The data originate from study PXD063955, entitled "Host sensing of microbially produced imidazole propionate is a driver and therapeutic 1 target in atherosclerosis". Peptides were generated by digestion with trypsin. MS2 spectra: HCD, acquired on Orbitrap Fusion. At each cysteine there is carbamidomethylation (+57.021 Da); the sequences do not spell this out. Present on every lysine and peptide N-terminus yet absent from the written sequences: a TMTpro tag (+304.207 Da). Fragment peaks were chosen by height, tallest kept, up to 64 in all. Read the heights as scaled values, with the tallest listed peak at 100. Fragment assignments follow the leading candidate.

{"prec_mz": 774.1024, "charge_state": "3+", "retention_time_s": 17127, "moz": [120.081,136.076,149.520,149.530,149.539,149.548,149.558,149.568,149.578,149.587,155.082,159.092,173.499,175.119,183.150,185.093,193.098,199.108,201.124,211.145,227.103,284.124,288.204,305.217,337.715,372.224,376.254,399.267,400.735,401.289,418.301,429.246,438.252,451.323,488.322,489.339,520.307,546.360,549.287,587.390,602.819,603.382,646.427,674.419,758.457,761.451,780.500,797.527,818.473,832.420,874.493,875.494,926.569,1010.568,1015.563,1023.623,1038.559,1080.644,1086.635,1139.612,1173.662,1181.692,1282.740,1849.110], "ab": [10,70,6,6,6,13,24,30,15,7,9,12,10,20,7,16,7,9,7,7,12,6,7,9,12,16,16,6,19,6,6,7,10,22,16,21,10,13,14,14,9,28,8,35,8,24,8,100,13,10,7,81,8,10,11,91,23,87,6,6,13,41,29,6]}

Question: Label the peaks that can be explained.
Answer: 175.12 y1 +R, 288.20 y2 +L, 401.29 y3 +L, 488.32 y4 +S, 587.39 y5 +V, 797.53 y7 +PL, 399.27 y7++, 926.57 y8 +E, 1023.62 y9 +P, 1080.64 y10 +G, 1181.69 y11 +T, 1282.74 y12 +T, 376.25 b1 +A, 489.34 b2 +L, 546.36 b3 +G, 603.38 b4 +G, 674.42 b5 +A, 761.45 b6 +S, 818.47 b7 +G, 875.49 b8 +G, 1038.56 b9 +Y, 1139.61 b10 +T, 780.50 y7-NH3, 646.43 a5, 1010.57 a9, 155.08 GP internal, 183.15 PL-CO internal, 199.11 PE-CO internal, 201.12 SL internal, 211.15 PL internal, 227.10 PE internal, 284.12 GPE internal, 136.08 imm. Y, 305.22 whole tag

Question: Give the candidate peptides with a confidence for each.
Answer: {"ALGGASGGYTTGPEPLVSLLR": 0.99}

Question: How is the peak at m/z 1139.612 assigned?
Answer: The identity of the m/z 1139.612 peak is b10: the first 10 residues (ALGGASGGYT), charge 1+.